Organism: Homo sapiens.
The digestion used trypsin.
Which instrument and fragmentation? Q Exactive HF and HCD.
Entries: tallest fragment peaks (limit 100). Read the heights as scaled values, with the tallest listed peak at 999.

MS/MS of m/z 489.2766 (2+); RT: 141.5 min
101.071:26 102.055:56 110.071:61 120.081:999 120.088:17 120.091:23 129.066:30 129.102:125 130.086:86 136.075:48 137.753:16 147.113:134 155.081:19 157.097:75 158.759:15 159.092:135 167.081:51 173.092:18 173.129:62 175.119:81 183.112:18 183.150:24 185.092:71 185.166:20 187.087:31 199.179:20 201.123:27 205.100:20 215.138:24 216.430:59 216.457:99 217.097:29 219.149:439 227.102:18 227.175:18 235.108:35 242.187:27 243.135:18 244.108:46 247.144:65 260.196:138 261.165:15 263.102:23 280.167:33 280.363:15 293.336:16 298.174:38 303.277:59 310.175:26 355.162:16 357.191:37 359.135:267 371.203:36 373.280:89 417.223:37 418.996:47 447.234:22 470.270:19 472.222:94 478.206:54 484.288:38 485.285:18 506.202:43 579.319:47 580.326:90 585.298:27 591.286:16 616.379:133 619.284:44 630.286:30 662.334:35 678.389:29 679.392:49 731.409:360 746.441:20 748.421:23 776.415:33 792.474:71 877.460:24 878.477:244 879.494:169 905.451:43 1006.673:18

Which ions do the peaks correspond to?
120.081 [immonium F], 219.149 [a2], 731.409 [y6], 359.135 [int(DGW)], 878.477 [y7], 260.196 [y2], 159.092 [immonium W], 147.113 [y1], 616.379 [y5], 129.102 [y1-18], 472.222 [int(DGWI)], 373.280 [y3], 130.086 [y1-17], 247.144 [b2], 244.108 [int(GW)], 506.202 [int(FDGW)], 357.191 [int(GWI)], 235.108 [int(FD-28)], 242.187 [y2-18], 263.102 [int(FD)], 199.179 [int(IL-28)], 227.175 [int(IL)]

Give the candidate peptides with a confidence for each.
VFDGWILK [99%]

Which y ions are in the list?
y1, y2, y3, y5, y6 and y7.

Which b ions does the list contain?
b2.

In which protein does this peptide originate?
Corticotropin-releasing factor-binding protein (CRHBP, P24387), residues 112 to 119.